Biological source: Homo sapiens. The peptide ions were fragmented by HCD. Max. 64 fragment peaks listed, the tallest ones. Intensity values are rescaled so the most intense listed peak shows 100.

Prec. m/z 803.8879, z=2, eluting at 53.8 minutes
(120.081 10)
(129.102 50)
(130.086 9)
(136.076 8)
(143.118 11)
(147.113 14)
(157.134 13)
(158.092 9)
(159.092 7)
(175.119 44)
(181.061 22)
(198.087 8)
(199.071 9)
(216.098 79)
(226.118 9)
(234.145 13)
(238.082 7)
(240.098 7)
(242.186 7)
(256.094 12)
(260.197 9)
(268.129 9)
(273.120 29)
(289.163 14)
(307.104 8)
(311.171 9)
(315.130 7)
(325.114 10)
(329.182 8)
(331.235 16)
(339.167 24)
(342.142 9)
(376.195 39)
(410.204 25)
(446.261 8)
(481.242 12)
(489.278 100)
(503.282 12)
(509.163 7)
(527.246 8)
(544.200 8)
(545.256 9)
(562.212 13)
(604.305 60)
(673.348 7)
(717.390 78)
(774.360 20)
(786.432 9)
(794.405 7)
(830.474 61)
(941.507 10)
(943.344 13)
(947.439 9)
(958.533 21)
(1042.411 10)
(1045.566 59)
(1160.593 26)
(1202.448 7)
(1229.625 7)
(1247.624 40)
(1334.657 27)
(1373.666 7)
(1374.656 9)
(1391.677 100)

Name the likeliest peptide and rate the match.
SQGSSDSQILDLSNR, probability 0.99

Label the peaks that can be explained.
y13 = 1391.677, y4 = 489.278, b2 = 216.098, y6 = 717.390, y7 = 830.474, y5 = 604.305, y9 = 1045.566, y1 = 175.119, y11 = 1247.624, y3 = 376.195, b3 = 273.120, y12 = 1334.657, y10 = 1160.593, y8 = 958.533, y2 = 289.163, b6 = 562.212, b3-NH3 = 256.094, y8-NH3 = 941.507, internal SQI-H2O = 311.171, b2-NH3 = 199.071, y1-NH3 = 158.092, y13-NH3 = 1374.656, b4-H2O = 342.142, b2-H2O = 198.087, b6-H2O = 544.200, internal SQI = 329.182, y13-H2O = 1373.666, y11-H2O = 1229.625

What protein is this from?
Poly [ADP-ribose] polymerase 1 (PARP1, P09874), residues 721 to 735.